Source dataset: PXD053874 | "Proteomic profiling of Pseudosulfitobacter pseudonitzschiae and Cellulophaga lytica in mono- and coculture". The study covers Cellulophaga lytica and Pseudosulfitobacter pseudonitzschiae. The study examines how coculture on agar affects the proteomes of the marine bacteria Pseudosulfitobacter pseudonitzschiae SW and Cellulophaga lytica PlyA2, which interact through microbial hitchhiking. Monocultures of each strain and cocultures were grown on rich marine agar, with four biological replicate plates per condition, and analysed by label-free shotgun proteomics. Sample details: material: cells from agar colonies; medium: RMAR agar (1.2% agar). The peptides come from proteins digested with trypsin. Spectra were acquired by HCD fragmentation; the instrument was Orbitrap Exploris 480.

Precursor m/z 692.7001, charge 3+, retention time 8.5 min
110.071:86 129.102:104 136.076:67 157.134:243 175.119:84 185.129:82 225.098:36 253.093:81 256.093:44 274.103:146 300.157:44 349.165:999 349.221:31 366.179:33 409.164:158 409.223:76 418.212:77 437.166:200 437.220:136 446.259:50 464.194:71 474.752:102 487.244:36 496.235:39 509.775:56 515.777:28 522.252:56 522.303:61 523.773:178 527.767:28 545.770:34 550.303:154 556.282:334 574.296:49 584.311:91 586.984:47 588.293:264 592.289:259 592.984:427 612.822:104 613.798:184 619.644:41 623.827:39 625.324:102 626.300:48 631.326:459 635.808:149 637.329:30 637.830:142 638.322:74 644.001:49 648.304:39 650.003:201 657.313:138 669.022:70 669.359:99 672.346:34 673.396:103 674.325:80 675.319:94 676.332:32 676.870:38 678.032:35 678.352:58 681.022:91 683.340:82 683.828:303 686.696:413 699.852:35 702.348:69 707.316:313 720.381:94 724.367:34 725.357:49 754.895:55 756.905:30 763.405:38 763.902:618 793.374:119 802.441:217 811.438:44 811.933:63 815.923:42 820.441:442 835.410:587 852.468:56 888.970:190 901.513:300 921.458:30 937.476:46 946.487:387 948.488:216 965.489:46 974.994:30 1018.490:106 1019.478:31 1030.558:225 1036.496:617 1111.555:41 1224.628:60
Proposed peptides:
1. AIDHLSSKGHEVEARPTTK (99%)
PTMs: none
Molecular formula: C88H146N28O30
Calculated mass: 2075.0760 Da
Error: +1.2 ppm
Intensity explained: 48%
Bond coverage: 15 of 18
Source protein: Translation initiation factor IF-2 (infB, F0RCH9)
Position in protein: 23-41
Observed mass: 2075.078 Da
Order not shown by the fragments: A14-R15, P16-T18
Fragment matches: H immonium at 110.07, y1-H2O at 129.10, a2 at 157.13, b2 at 185.13, b3 at 300.16, internal IDH at 366.18, a4 at 409.22, b8-NH3++ at 418.21, b4 at 437.22, y4 at 446.26, y9++ at 515.78, a5 at 522.30, b10++ at 523.77, b5 at 550.30, y10++ at 584.31, b11++ at 588.29, y16+++ at 592.98, y11++ at 612.82, y17+++ at 631.33, b6 at 637.33, b12++ at 637.83, y18+++ at 669.02, y18+++ M+1 at 669.36, y6 at 673.40, y12++ at 676.87, parent-H2O+++ at 686.70, b13++ at 702.35, y13++ at 720.38, b7 at 724.37, y14-H2O++ at 754.90, y14++ at 763.90, y7 at 802.44, y15-H2O++ at 811.44, y15-NH3++ at 811.93, b15++ at 815.92, y15++ at 820.44, b8 at 852.47, y16++ at 888.97, y8 at 901.51, y17-H2O++ at 937.48, y17++ at 946.49, b18++ at 965.49, y9 at 1030.56, y11 at 1224.63